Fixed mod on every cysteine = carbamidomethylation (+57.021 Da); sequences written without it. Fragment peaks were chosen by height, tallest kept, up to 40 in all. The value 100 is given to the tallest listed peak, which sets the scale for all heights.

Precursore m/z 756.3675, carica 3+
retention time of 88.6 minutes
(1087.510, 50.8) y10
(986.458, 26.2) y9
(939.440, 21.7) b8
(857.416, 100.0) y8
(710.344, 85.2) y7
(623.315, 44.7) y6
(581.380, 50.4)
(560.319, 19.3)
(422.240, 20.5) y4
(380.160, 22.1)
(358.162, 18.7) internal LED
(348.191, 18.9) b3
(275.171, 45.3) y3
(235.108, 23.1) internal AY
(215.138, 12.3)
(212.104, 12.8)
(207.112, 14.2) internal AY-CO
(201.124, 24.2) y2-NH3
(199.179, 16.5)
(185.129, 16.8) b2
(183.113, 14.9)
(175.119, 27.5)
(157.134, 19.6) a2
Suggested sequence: LAYSFLEDLQTEFSSNFGAK
ID confidence: 99%
Other possibilities: -
Modified residues: none | Chemical formula: C104H151N23O34 | Calculated monoisotopic mass: 2266.0794 Da | Error: +0.6 ppm | Cleavages seen: 10 of 19 | Protein match: Vesicle-trafficking protein SEC22b (DPMN_148282, A0A9D4FBK0) | Residues: 85-104 | Measured neutral mass: 2266.081 Da | Order not shown by the fragments: L1-A2, S4-D8, L9-Q10, S15-N16, G18-K20

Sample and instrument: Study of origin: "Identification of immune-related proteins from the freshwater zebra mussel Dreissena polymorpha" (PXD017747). Sampled organism(s): Dreissena polymorpha. The sample was digested using trypsin. Acquired on Q Exactive HF.